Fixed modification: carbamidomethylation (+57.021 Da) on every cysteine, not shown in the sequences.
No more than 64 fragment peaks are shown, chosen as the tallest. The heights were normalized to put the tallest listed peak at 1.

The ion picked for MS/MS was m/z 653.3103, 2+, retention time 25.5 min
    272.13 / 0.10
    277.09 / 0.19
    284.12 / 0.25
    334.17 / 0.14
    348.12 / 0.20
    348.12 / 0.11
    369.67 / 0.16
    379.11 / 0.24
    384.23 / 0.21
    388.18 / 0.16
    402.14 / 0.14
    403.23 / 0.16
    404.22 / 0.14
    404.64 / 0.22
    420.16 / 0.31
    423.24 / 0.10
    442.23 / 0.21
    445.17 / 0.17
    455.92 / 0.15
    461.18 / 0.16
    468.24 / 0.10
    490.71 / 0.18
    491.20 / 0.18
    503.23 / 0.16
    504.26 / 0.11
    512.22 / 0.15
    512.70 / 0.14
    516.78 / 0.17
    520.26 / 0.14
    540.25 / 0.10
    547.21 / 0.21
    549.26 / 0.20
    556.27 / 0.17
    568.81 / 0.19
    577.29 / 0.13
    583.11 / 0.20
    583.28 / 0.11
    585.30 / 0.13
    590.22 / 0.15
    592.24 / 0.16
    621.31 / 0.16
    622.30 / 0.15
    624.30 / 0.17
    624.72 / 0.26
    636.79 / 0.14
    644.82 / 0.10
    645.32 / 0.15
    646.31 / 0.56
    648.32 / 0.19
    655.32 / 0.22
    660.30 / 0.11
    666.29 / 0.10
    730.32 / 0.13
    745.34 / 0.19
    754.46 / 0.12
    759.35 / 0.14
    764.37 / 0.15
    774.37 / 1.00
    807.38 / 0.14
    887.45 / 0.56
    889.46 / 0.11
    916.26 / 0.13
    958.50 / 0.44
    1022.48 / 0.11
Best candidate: M(ox)EAALQAGDLDR
Confidence: 99%
Formula: C52H88N16O21S
Explained intensity: 31%
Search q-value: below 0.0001
Protein match: Phage-related protein (BruAb1_1862, Q57B10)
Protein positions: 383-394
Protein's organism: Brucella abortus
Observed mass: 1304.606 Da
Order not shown by the fragments: M1-E2, A7-D9, L10-R12
Peak annotations:
    272.13 / 0.10 [internal EAA]
    277.09 / 0.19 [b(2)+]
    284.12 / 0.25 [b(3)-CH4SO+]
    334.17 / 0.14 [?]
    348.12 / 0.20 [?]
    348.12 / 0.11 [b(3)+]
    369.67 / 0.16 [?]
    379.11 / 0.24 [?]
    384.23 / 0.21 [?]
    388.18 / 0.16 [?]
    402.14 / 0.14 [?]
    403.23 / 0.16 [y(3)+]
    404.22 / 0.14 [?]
    404.64 / 0.22 [?]
    420.16 / 0.31 [?]
    423.24 / 0.10 [?]
    442.23 / 0.21 [?]
    445.17 / 0.17 [?]
    455.92 / 0.15 [?]
    461.18 / 0.16 [?]
    468.24 / 0.10 [b(5)-CH4SO+]
    490.71 / 0.18 [?]
    491.20 / 0.18 [?]
    503.23 / 0.16 [?]
    504.26 / 0.11 [?]
    512.22 / 0.15 [?]
    512.70 / 0.14 [?]
    516.78 / 0.17 [?]
    520.26 / 0.14 [?]
    540.25 / 0.10 [?]
    547.21 / 0.21 [?]
    549.26 / 0.20 [?]
    556.27 / 0.17 [?]
    568.81 / 0.19 [?]
    577.29 / 0.13 [?]
    583.11 / 0.20 [?]
    583.28 / 0.11 [?]
    585.30 / 0.13 [?]
    590.22 / 0.15 [?]
    592.24 / 0.16 [?]
    621.31 / 0.16 [precursor-CH4SO++]
    622.30 / 0.15 [?]
    624.30 / 0.17 [?]
    624.72 / 0.26 [?]
    636.79 / 0.14 [?]
    644.82 / 0.10 [?]
    645.32 / 0.15 [?]
    646.31 / 0.56 [y(6)+]
    648.32 / 0.19 [?]
    655.32 / 0.22 [?]
    660.30 / 0.11 [b(6)+]
    666.29 / 0.10 [?]
    730.32 / 0.13 [?]
    745.34 / 0.19 [?]
    754.46 / 0.12 [?]
    759.35 / 0.14 [?]
    764.37 / 0.15 [?]
    774.37 / 1.00 [y(7)+]
    807.38 / 0.14 [?]
    887.45 / 0.56 [y(8)+]
    889.46 / 0.11 [?]
    916.26 / 0.13 [?]
    958.50 / 0.44 [y(9)+]
    1022.48 / 0.11 [?]

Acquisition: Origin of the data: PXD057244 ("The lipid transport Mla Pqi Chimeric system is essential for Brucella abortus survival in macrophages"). Derived from Brucella abortus. The sample: material: cell lysate; extract: Strep-tag affinity pull-down of MpcA (MagStrep XT beads). Protein cleavage by trypsin. Instrument: timsTOF Pro.